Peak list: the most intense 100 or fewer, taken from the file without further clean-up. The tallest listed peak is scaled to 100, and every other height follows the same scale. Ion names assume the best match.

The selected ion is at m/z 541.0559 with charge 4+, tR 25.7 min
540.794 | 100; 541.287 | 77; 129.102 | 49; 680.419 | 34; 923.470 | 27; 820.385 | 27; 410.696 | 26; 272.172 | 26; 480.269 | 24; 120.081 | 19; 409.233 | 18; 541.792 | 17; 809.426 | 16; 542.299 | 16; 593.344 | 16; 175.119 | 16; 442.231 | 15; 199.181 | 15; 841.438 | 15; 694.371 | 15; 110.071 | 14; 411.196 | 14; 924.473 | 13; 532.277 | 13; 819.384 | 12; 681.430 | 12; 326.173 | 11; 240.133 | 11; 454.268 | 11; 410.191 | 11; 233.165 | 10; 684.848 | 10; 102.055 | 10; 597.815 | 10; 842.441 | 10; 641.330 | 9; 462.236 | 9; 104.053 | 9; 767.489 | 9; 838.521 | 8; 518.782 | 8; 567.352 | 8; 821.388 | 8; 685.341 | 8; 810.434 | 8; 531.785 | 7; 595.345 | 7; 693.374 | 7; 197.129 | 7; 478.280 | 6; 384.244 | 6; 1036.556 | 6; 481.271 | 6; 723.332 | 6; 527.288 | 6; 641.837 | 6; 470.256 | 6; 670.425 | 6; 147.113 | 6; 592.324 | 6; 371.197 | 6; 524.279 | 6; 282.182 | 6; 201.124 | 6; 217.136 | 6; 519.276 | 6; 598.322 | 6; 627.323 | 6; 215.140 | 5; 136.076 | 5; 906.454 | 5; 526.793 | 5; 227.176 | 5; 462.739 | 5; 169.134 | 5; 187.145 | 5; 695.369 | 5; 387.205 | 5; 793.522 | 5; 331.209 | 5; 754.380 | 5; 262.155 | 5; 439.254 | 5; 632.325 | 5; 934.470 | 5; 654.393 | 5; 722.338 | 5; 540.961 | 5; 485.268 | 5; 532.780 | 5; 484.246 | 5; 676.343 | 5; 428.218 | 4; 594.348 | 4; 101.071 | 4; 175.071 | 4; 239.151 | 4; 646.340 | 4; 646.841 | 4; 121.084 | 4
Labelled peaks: 102.055 immonium E | 110.071 immonium H | 169.134 b(3)-H2O(2+) | 175.119 y(1) | 199.181 a(2) | 227.176 b(2) | 272.172 y(2) | 326.173 PVE internal | 409.233 y(3) | 439.254 PVEI internal | 454.268 KPVE internal | 462.236 y(8)(2+) | 462.739 y(8)(2+) iso1 | 480.269 y(4) | 481.271 y(4) iso1 | 518.782 y(9)(2+) | 597.815 y(11)(2+) | 598.322 y(11)(2+) iso1 | 632.325 y(12)-H2O(2+) | 641.330 y(12)(2+) | 641.837 y(12)(2+) iso1 | 684.848 y(13)(2+) | 793.522 b(7) | 809.426 y(7) | 810.434 y(7) iso1 | 906.454 y(8)-NH3 | 923.470 y(8) | 924.473 y(8) iso1 | 1036.556 y(9)
Best match: LIKPVEISSGTLNESIAHPR
P(correct): 99%
Competing matches: none found
Backbone bonds with an ion: 11 of 19
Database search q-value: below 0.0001
Source protein: DNA repair protein RadC (Amuc_1231, B2URH1)
Protein positions: 139-158
Measured neutral mass: 2160.194 Da

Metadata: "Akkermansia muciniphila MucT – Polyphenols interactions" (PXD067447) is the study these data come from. The sample comes from Akkermansia muciniphila ATCC BAA-835. Experimental condition: strain: MucT (ATCC BAA-835); material: cells; medium: basal medium; treatment: vehicle control; time: 21 h. Proteolysis was carried out with trypsin. Instrument: Orbitrap Exploris 480 (fragmentation by HCD).